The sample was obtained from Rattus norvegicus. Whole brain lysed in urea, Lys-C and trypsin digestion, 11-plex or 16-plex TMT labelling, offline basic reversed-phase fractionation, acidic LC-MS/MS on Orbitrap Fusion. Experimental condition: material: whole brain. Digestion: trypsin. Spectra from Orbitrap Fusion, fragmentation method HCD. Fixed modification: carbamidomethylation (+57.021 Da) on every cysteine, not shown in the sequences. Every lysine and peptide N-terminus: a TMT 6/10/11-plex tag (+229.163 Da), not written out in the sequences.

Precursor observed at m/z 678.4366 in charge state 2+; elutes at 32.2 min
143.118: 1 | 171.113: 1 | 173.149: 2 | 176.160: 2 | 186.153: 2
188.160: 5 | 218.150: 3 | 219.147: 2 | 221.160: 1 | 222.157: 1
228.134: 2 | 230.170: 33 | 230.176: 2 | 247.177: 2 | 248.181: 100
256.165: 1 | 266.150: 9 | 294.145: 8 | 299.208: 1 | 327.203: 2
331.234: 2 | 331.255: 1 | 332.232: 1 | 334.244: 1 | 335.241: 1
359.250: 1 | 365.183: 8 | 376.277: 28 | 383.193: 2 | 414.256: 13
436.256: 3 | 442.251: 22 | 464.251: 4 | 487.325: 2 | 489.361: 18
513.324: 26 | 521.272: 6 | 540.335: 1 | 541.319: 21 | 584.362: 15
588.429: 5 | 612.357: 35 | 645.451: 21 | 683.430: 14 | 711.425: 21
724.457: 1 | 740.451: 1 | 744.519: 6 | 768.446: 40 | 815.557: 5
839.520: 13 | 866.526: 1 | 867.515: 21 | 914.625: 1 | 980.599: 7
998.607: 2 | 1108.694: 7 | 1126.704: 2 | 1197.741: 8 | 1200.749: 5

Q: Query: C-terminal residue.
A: K, that is, lysine.

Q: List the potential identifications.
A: VADPVGVLK
Reliability: highly likely
Also possible: none in contention

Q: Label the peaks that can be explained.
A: 230.170 = whole tag | 256.165 = int(VGV) | 359.250 = y1-17 | 376.277 = y1 | 383.193 = int(ADPV) | 489.361 = y2 | 584.362 = a4 | 588.429 = y3 | 612.357 = b4 | 645.451 = y4 | 683.430 = a5 | 711.425 = b5 | 740.451 = a6 | 744.519 = y5 | 768.446 = b6 | 839.520 = a7 | 867.515 = b7 | 980.599 = b8

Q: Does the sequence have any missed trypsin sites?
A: None.